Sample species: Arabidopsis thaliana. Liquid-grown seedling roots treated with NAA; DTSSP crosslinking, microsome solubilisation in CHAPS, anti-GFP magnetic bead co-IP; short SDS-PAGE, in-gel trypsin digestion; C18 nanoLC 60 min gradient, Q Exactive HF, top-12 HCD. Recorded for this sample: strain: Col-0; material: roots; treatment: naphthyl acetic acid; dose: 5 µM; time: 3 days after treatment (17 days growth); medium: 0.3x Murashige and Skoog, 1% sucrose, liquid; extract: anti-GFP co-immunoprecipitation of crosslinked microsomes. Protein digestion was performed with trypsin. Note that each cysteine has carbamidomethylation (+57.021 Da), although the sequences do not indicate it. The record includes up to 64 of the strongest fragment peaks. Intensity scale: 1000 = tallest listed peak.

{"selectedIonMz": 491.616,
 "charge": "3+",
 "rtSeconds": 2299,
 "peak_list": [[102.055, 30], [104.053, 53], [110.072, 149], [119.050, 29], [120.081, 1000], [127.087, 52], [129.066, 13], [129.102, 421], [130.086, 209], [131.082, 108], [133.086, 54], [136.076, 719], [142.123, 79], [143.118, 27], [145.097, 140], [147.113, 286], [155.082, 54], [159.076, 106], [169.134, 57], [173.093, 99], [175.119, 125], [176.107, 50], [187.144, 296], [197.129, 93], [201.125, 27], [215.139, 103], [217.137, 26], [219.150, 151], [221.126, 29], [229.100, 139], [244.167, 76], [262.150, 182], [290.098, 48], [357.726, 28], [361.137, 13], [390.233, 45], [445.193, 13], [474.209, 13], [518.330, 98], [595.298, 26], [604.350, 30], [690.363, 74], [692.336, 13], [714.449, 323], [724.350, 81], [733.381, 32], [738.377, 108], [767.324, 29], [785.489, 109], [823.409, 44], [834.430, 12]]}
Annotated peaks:
  129.102 y1-H2O
  130.086 y1-NH3
  147.113 y1
  187.144 a2
  197.129 b2-H2O
  215.139 b2
  290.098 int(SSD)
  357.726 y7²⁺
  361.137 int(ASSD)
  390.233 y4
  518.330 y5
  714.449 y7
  785.489 y8
Peptide: ITASSDLAPVKGSVK
Probability: 90%
Mods: none | Chemical formula: C64H113N17O22 | Calculated mass: 1471.8246 Da | Matched intensity: 34% | Backbone bonds with an ion: 6 of 14 | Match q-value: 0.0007